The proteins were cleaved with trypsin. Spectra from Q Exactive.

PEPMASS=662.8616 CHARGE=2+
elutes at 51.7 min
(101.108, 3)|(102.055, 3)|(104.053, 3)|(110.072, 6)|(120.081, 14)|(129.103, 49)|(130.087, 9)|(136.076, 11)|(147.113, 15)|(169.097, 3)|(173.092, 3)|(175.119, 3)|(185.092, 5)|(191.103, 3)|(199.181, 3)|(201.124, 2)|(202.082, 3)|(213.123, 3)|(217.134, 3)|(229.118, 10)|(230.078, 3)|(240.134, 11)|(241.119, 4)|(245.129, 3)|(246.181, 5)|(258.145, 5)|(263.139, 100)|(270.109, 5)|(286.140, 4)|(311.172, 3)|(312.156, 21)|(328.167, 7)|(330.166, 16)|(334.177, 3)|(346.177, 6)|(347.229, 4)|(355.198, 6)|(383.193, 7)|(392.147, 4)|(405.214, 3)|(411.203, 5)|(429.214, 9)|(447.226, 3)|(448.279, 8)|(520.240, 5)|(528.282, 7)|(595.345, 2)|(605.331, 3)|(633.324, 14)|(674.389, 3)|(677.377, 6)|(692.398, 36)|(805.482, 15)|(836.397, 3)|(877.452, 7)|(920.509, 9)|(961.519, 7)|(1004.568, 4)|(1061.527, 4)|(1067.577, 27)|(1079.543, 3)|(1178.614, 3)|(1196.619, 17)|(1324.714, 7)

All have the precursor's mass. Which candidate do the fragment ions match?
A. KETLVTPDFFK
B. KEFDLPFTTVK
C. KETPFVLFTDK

B fits best.

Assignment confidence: 99%
Identified fragments:
mz,ion
101.108,a1
102.055,Imm-E
120.081,Imm-F
129.103,y1-H2O
130.087,y1-NH3
147.113,y1
240.134,b2-H2O
241.119,b2-NH3
246.181,y2
258.145,b2
328.167,int PFT-H2O
346.177,int PFT
347.229,y3
392.147,int EFD
405.214,b3
447.226,int PFTT
448.279,y4
520.240,b4
595.345,y5
605.331,a5
633.324,b5
674.389,y6-H2O
692.398,y6
805.482,y7
877.452,b7
920.509,y8
1061.527,b9-H2O
1067.577,y9
1079.543,b9
1178.614,b10
1196.619,y10
1324.714,parent